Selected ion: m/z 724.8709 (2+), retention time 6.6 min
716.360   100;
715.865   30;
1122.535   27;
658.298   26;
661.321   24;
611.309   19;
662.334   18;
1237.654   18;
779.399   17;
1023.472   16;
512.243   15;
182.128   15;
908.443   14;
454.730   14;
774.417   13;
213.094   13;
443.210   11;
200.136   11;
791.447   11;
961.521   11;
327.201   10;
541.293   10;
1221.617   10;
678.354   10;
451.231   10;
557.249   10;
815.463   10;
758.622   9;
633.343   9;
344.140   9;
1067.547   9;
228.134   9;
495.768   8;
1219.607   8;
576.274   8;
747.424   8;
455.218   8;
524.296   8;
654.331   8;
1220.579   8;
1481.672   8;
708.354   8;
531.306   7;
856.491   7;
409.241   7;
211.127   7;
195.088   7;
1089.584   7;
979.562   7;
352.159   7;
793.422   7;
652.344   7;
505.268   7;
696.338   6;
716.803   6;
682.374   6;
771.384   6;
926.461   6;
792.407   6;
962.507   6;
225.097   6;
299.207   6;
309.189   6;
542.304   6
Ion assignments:
213.094: y2 +GH
344.140: y3 +M
443.210: y4 +V
557.249: y5 +N
658.298: y6 +T
771.384: y7 +I
908.443: y8 +H
454.730: y8^2
1023.472: y9 +D
512.243: y9^2
1122.535: y10 +V
1221.617: y11 +V
611.309: y11^2
228.134: b2 +QV
327.201: b3 +V
541.293: b5 +VD
678.354: b6 +H
791.447: b7 +I
195.088: y2-18
309.189: b3-18
409.241: b4-17
661.321: b6-17
774.417: b7-17
1219.607: b11-17
200.136: a2
299.207: a3
715.865: precursor-18^2
716.360: precursor-17^2
451.231: internal-VVDH
Top hit: QVVVDHITNVMGH
Estimated confidence: 0.99
Alternatives: nothing close
Chemical formula: C62H101N19O19S | Mass error: +2.1 ppm | Backbone bonds with an ion: 10 of 12 | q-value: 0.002 | From protein: Beta-xylanase (CHGG_03680, Q2H7X4) | Residues: 89-101 | Measured neutral mass: 1447.727 Da

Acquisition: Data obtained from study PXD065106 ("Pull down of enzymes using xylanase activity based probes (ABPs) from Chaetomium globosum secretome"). The sample is from Chaetomium globosum. Secretome reacted with probe 3-Bio or DMSO, acetone precipitated, captured on streptavidin magnetic beads, washed, trypsin digested on beads, EvoTip, timsTOF HT LC-MS/MS. The digestion used trypsin. Run on timsTOF HT.